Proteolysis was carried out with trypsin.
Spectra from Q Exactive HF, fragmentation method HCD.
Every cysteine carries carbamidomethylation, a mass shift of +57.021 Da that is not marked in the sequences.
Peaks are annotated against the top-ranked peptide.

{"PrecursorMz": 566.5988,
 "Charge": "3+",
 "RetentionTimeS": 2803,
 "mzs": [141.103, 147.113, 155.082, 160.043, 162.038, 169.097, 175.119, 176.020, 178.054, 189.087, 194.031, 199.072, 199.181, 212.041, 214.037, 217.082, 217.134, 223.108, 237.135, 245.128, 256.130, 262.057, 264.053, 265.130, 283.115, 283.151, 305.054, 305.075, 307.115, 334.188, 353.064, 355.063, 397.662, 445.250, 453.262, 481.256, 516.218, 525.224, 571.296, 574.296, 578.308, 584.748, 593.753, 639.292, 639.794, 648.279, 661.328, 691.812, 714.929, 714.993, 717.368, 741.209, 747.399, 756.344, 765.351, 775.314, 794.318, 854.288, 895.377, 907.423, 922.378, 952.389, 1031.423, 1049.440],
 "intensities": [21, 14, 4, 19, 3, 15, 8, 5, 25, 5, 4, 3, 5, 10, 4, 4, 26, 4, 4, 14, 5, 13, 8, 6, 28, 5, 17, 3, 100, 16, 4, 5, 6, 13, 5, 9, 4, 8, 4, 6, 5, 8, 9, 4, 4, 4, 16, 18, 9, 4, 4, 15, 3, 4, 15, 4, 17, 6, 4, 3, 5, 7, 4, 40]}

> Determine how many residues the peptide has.
Residues: 15.

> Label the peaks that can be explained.
147.113 (y1 +K), 794.318 (y6), 397.662 (y6 2+), 952.389 (y8 +GT), 1049.440 (y9 +P), 525.224 (y9 2+), 593.753 (y10 2+ +H), 691.812 (y12 2+ +PV), 765.351 (y13 2+ +F), 169.097 (b2 +AP), 1031.423 (y9-H2O), 516.218 (y9-H2O 2+), 584.748 (y10-H2O 2+), 756.344 (y13-H2O 2+), 141.103 (a2), 256.130 (internal PGT), 334.188 (internal PVH), 481.256 (internal FPVH), 578.308 (internal PFPVH)

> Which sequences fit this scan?
1. APFPVHPGTPECCTK | very strong

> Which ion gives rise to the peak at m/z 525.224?
The peak at m/z 525.224 is assigned to y9 2+, which represents the last 9 residues (PGTPECCTK), charge 2+.

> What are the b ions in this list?
b2.

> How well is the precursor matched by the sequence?
m/z calculated: 566.5973. Resulting error: +2.6 ppm.